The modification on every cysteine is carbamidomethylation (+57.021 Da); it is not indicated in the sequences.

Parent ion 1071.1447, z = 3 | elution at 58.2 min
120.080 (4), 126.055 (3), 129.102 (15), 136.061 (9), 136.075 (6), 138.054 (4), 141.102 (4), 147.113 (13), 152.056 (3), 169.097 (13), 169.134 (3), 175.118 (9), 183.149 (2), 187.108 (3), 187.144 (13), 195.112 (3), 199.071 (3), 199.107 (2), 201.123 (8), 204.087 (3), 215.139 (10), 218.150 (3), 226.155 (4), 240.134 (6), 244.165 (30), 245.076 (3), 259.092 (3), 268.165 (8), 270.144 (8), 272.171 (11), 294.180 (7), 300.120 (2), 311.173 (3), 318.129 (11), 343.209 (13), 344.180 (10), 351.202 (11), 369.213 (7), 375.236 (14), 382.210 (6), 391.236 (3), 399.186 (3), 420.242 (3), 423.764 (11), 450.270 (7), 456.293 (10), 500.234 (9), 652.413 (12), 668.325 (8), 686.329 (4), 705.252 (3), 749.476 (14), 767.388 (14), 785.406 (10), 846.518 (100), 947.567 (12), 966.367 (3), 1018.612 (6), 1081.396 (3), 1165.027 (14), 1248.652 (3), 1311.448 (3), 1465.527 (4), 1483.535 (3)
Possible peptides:
1. TVSETPAVPPVS[+79.9663]EDEDDDDDATPPPVIAPR (fairly high, 90%)
Elemental formula: C133H208N33O57P
Calculated monoisotopic mass: 3210.4129 Da
Precursor mass error: -0.2 ppm
Share of listed intensity explained: 65%
Backbone bonds with an ion: 13 of 29
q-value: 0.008
Taxon: Mus musculus
Measured neutral mass: 3210.412 Da
Interpreted peaks: internal-PA-CO = 141.102 | internal-PA = 169.097 | y1 = 175.118 | internal-VS = 187.108 | internal-PP = 195.112 | internal-TP = 199.107 | b2 = 201.123 | internal-ED = 245.076 | internal-PAV = 268.165 | b3-H2O = 270.144 | y2 = 272.171 | internal-VPP = 294.180 | internal-SET-H2O = 300.120 | internal-SET = 318.129 | y3 = 343.209 | internal-TPAV = 369.213 | y7 2+ = 375.236 | internal-PPPV = 391.236 | b4-H2O = 399.186 | y8 2+ = 423.764 | y4 = 456.293 | b5-H2O = 500.234 | y6 = 652.413 | b7-H2O = 668.325 | b7 = 686.329 | internal-PPVS[+79.9663]ED = 705.252 | y7 = 749.476 | b8-H2O = 767.388 | b8 = 785.406 | y8 = 846.518 | y9 = 947.567 | y10 = 1018.612 | y22-H3PO4 2+ = 1165.027 | y12 = 1248.652

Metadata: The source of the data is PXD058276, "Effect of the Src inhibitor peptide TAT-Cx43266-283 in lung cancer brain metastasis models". Species: Mus musculus. Experimental condition: extract: phosphopeptides (titanium dioxide enrichment). Proteins were cut into peptides with trypsin. Data were collected on Q Exactive.